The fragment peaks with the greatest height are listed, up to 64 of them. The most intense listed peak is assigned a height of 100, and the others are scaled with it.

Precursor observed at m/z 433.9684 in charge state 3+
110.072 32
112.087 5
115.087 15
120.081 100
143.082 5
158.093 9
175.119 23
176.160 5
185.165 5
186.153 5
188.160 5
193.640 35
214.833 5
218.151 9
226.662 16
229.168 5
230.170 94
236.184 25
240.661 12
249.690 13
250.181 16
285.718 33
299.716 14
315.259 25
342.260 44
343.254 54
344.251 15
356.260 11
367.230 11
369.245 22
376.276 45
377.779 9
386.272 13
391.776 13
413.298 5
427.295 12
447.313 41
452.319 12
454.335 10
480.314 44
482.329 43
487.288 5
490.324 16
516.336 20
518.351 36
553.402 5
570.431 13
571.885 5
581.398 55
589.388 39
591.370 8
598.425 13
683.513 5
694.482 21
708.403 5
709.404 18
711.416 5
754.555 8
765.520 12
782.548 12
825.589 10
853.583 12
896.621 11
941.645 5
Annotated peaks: whole tag (230.170), b3-NH3 (581.398), y1 (376.276), b2-NH3 (482.329), y2 (447.313), y4 (589.388), y3 (518.351), b1++ (193.640), b4-NH3 (694.482), b2++ (250.181), b3++ (299.716), b1 (386.272), b3 (598.425), a3 (570.431), b5++ (391.776), b6++ (427.295), b5 (782.548), b5-NH3 (765.520), b6 (853.583), b4++ (356.260), a6 (825.589), a5 (754.555), imm. R-NH3 (112.087)
Leading candidate: [TMT6plex]-RLVIAAAK[TMT6plex], probability 0.95
PTMs: a TMT 6/10/11-plex tag on the N-terminus and a TMT 6/10/11-plex tag on K8
Chemical formula: C54[13C]8H112N14[15N]2O13
Precursor error: +2.3 ppm
Intensity explained: 46%
Bonds covered: 7 of 7

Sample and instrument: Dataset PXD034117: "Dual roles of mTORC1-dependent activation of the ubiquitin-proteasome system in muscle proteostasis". Species: Mus musculus. The digesting enzyme was trypsin. The experiment used Q Exactive HF as its mass spectrometer.